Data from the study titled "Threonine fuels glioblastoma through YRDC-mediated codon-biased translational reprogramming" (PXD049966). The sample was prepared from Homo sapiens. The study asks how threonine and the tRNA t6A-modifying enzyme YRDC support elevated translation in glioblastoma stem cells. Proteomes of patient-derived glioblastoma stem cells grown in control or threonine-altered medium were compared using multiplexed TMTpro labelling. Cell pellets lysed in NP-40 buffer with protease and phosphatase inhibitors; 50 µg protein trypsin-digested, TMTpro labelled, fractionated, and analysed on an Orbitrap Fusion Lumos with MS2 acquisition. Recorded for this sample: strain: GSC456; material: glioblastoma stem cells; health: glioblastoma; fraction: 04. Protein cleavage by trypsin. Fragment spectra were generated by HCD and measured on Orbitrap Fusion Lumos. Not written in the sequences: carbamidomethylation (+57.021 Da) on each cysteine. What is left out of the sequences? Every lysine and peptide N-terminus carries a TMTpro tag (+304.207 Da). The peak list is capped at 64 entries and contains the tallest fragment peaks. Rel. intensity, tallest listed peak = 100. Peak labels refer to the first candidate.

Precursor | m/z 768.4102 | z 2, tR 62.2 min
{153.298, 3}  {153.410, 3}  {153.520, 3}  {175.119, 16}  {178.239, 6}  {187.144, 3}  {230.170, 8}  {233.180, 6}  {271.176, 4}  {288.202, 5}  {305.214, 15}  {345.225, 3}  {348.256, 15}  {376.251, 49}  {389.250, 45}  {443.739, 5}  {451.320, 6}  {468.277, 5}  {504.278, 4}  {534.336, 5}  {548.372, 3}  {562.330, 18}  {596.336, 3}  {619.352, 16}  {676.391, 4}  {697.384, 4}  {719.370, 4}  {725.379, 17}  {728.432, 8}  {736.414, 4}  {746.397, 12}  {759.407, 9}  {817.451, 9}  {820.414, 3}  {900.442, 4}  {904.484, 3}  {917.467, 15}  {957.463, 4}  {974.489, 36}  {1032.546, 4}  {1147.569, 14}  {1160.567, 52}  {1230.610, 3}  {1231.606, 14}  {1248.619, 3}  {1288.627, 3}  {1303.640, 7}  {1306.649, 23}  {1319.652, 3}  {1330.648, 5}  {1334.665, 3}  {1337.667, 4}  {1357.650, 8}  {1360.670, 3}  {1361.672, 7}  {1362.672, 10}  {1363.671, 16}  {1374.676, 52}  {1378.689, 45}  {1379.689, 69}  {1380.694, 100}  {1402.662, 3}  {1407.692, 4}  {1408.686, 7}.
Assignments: {"175.119": "y_1", "271.176": "y_2-NH3", "288.202": "y_2", "305.214": "intact tag", "348.256": "a_1", "376.251": "b_1", "389.250": "y_3", "504.278": "y_4", "534.336": "a_2", "562.330": "b_2", "619.352": "b_3", "719.370": "y_6", "759.407": "precursor-H2O^2+", "817.451": "b_5", "820.414": "y_7", "900.442": "y_8-NH3", "904.484": "b_6", "917.467": "y_8", "957.463": "y_9-NH3", "974.489": "y_9", "1032.546": "b_7", "1147.569": "b_8", "1160.567": "y_10", "1230.610": "b_9-H2O", "1248.619": "b_9"}
Best match: AWGPTSQDTIR - 99%
Theoretical neutral mass: 1534.8064 Da
Backbone bonds with an ion: 10 of 10
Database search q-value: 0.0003
Protein: UBX domain-containing protein 6 (UBXN6, Q9BZV1)
Protein positions: 70-80
Neutral mass: 1534.806 Da